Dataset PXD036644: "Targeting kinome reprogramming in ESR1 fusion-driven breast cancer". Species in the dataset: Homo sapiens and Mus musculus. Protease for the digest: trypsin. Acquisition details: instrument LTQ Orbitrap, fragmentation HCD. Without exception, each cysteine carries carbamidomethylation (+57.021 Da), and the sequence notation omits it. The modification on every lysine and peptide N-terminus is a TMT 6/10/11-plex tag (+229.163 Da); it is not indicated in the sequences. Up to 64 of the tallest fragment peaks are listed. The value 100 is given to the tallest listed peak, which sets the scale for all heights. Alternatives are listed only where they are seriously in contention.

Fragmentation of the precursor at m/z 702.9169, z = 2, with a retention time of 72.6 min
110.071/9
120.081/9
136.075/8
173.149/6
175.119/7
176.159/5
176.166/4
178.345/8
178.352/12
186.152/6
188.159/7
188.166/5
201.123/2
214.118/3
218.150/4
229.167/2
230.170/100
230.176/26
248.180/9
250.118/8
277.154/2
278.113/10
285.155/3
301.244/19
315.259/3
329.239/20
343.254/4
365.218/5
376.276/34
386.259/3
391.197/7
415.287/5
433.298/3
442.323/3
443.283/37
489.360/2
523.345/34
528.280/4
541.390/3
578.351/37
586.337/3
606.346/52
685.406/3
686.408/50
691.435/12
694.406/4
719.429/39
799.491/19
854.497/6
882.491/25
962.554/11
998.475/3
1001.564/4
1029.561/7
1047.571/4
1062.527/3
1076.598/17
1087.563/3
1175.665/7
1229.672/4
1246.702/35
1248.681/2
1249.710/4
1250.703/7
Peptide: VNYIYFK - 99%
Modified residues: only the fixed ones
Formula: C64[13C]8H107N11[15N]2O15
Monoisotopic mass: 1403.8219 Da
Mass error: -1.9 ppm
Cleavages seen: 6 of 6
Cleavage: one end was not made by the enzyme
Residues the ladder does not order: none
What each peak is: 120.08 = immonium F, 136.08 = immonium Y, 230.17 = cleaved tag, 250.12 = int(NY-CO), 277.15 = int(YI), 278.11 = int(NY), 301.24 = a1, 329.24 = b1, 376.28 = y1, 391.20 = int(NYI), 415.29 = a2, 443.28 = b2, 523.35 = y2, 578.35 = a3, 606.35 = b3, 686.41 = y3, 691.44 = a4, 694.41 = precursor-NH3²⁺, 719.43 = b4, 799.49 = y4, 854.50 = a5, 882.49 = b5, 962.55 = y5, 1001.56 = a6, 1029.56 = b6, 1076.60 = y6